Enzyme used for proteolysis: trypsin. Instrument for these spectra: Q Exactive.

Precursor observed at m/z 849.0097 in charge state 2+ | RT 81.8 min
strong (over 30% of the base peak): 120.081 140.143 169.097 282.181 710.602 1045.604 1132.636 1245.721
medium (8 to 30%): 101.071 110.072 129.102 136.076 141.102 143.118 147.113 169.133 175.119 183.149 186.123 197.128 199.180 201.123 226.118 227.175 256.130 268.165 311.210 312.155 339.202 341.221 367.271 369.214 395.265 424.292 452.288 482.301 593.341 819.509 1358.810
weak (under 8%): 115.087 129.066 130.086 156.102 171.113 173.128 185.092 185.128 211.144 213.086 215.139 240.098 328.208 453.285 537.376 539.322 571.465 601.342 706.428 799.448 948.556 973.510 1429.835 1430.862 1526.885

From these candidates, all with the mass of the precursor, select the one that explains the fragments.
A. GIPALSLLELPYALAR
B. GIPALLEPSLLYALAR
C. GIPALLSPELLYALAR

C: GIPALLSPELLYALAR.

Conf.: highly likely, 90%
Fragment assignments: y9 (1045.604) | y10 (1132.636) | internal IPA (282.181) | y11 (1245.721) | b4 (339.202) | y1 (175.119) | b5 (452.288) | y12 (1358.810) | imm Y (136.076) | a5 (424.292) | a2 (143.118) | internal IPAL (395.265) | y7 (819.509) | b3 (268.165) | internal PALLS (482.301) | a4 (311.210) | y5 (593.341) | b2 (171.113) | y13 (1429.835) | y6 (706.428) | y8 (948.556) | y14 (1526.885)